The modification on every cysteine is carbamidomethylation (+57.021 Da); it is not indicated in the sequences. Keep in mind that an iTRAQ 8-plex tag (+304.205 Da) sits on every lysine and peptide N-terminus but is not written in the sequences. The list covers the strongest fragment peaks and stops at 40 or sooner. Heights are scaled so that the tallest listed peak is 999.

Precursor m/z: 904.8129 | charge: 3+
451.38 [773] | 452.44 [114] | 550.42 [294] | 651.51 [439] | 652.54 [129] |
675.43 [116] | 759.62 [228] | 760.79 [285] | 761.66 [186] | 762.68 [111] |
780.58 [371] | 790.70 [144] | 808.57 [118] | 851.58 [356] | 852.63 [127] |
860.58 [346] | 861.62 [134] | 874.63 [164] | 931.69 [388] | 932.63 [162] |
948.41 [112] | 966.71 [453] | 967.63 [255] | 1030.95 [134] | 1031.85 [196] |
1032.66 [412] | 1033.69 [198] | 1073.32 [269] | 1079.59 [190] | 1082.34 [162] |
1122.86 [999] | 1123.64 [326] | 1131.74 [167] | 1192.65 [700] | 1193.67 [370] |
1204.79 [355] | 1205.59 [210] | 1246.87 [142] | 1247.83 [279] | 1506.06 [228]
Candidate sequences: {"GGINLTATCPQSELDAETVK": "99%"}
Modifications: only the fixed ones; Formula: C101[13C]14H194N30[15N]2O40S; Bonds covered: 11 of 19; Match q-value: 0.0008; Order taken from the database: G1-L5, A7-T8, P10-E13
Assignments:
ion	m/z
y1	451.38
y1 13C	452.44
y2	550.42
y3	651.51
y3 13C	652.54
b5	759.62
y11++	760.79
y4	780.58
b13-H2O++	808.57
y5	851.58
y5 13C	852.63
b6	860.58
b6 13C	861.62
b15++ or b7	931.69
y6	966.71
y6 13C	967.63
b17++	1031.85
b8	1032.66
b8 13C	1033.69
b18-H2O++	1073.32
y7	1079.59
b18++ or y17-H2O++	1082.34
b19-H2O++	1122.86
b19++	1131.74
b9	1192.65
b9 13C	1193.67

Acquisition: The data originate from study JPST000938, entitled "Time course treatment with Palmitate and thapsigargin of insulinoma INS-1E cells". Organism of origin: Rattus rattus. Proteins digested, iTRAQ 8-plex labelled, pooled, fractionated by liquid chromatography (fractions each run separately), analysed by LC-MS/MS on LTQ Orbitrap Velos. Experimental condition: material: INS-1E insulinoma cells; strain: INS-1E. Proteins were cut into peptides with trypsin. Measured on LTQ Orbitrap Velos (CID). Low-resolution MS/MS; allow 0.5 m/z on fragment masses.